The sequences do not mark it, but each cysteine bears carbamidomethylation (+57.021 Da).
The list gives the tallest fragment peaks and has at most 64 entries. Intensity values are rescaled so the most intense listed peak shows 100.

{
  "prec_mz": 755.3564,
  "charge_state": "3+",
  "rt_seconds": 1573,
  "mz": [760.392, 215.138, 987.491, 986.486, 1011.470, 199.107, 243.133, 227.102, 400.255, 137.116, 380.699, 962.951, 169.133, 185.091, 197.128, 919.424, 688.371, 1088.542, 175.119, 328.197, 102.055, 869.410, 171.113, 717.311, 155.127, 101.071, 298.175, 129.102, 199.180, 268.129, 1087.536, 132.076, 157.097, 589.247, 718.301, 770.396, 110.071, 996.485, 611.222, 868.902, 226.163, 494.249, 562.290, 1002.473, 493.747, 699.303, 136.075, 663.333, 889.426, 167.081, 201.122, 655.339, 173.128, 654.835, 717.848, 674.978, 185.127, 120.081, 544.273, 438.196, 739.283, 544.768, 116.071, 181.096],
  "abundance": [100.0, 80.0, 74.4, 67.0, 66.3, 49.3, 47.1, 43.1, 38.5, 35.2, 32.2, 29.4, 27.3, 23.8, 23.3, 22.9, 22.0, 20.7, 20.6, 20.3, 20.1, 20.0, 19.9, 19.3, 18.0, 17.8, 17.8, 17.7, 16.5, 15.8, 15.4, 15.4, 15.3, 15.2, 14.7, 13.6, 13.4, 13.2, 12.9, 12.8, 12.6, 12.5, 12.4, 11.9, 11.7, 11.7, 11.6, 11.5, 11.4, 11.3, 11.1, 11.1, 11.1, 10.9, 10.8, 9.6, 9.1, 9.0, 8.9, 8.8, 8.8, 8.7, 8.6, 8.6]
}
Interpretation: LEPSTSTDQPVTPEPTSQATR, carrying a sodium ion in place of a proton (+21.982 Da) at an undetermined site
Estimated confidence: 90%
Observed mass: 2263.047 Da
Annotation: [(101.071, "Imm-Q"), (102.055, "Imm-E"), (175.119, "y1"), (215.138, "a2"), (243.133, "b2"), (298.175, "internal PVT"), (380.699, "y7^2"), (493.747, "y9^2"), (494.249, "y9^2 M+1"), (544.273, "y10^2"), (562.290, "y5"), (611.222, "internal PSTSTD(na)"), (663.333, "y6"), (760.392, "y7"), (868.902, "y16^2"), (869.410, "y16^2 M+1"), (889.426, "y8"), (919.424, "y17^2"), (962.951, "y18^2"), (986.486, "y9"), (987.491, "y9 M+1"), (1002.473, "y19-H2O^2"), (1011.470, "y19^2"), (1087.536, "y10"), (1088.542, "y10 M+1")]

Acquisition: Organism: Homo sapiens. The sample: strain: HEK293T; material: nuclear extract pull-down; extract: mononucleosome pull-down, in-gel digest; bait: H2AK119ub1 mononucleosome and unmodified H2A mononucleosome mixed. Protease for the digest: trypsin. Fragmentation was carried out by HCD, with Q Exactive as the instrument.